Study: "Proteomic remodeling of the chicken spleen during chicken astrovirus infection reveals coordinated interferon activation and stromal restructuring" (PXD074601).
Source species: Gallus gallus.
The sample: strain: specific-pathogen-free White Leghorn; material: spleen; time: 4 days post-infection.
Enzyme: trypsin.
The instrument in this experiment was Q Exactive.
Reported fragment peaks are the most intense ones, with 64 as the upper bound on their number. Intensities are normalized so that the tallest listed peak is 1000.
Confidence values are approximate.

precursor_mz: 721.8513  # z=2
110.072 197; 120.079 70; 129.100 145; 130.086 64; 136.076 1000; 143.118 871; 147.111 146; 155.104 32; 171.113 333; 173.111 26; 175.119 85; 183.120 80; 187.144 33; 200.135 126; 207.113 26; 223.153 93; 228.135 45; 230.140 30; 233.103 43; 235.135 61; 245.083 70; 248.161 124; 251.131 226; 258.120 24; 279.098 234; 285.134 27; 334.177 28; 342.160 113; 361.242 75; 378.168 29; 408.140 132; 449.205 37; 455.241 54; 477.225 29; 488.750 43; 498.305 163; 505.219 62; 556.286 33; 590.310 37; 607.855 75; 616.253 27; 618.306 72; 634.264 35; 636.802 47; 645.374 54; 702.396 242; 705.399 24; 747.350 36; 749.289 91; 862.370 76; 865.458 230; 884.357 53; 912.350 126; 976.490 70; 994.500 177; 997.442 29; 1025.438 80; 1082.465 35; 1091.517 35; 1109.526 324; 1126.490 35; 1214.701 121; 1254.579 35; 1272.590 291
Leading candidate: AVYDEYGFHITK - almost certain, 99%
Mods: none
Chemical formula: C68H95N15O20
Precursor mass error: +0.2 ppm
Backbone bonds with an ion: 10 of 11
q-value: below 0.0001
Residues the ladder does not order: A1-V2
Peaks accounted for: 147.111 -> y1+, 248.161 -> y2+, 361.242 -> y3+, 498.305 -> y4+, 645.374 -> y5+, 702.396 -> y6+, 865.458 -> y7+, 994.500 -> y8+, 1109.526 -> y9+, 1272.590 -> y10+, 636.802 -> y10++, 171.113 -> b2+, 334.177 -> b3+, 449.205 -> b4+, 1082.465 -> b9+, 130.086 -> y1-NH3+, 976.490 -> y8-H2O+, 488.750 -> y8-H2O++, 1091.517 -> y9-H2O+, 1254.579 -> y10-H2O+, 143.118 -> a2+, 279.098 -> internal-YD, 285.134 -> internal-FH, 342.160 -> internal-GFH, 378.168 -> internal-VYD, 408.140 -> internal-YDE, 455.241 -> internal-GFHI, 505.219 -> internal-YGFH, 110.072 -> H immonium, 120.079 -> F immonium, 136.076 -> Y immonium